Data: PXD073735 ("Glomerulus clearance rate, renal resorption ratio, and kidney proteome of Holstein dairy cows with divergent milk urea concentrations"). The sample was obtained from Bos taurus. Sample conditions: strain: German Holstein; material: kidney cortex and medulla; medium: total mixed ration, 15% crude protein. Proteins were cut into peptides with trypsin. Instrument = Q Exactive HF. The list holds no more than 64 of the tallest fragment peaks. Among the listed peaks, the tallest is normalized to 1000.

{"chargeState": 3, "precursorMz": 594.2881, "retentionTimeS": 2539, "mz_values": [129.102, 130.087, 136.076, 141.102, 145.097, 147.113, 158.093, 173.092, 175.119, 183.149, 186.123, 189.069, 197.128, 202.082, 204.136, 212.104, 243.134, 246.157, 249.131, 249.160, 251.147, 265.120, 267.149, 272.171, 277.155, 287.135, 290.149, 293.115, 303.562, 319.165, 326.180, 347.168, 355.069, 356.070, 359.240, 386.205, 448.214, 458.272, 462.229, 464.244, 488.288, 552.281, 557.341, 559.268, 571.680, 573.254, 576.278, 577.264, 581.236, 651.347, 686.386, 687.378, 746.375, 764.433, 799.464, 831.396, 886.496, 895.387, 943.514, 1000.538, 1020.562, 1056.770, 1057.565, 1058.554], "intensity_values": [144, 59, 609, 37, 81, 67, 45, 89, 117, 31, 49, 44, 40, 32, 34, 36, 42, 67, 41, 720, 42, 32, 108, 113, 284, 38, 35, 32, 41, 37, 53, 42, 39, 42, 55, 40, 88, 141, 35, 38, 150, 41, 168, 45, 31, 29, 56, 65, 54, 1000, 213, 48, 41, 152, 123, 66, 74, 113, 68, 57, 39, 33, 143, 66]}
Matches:
- DFSSRMGGGSIEVSVPR (prob. 90%)
Formula: C74H121N23O26S
Explained intensity: 22%
From protein: FUBP3 protein (FUBP3, A6QP83)
Neutral mass: 1779.842 Da
Order taken from the database: D1-M6
Peak annotations: 686.386 is y(6), 557.341 is y(5), 1057.565 is y(11), 458.272 is y(4), 799.464 is y(7), 175.119 is y(1), 895.387 is b(9), 272.171 is y(2), 886.496 is y(8), 943.514 is y(9), 1000.538 is y(10), 186.123 is y(3)++, 158.093 is y(1)-NH3, 202.082 is int GGS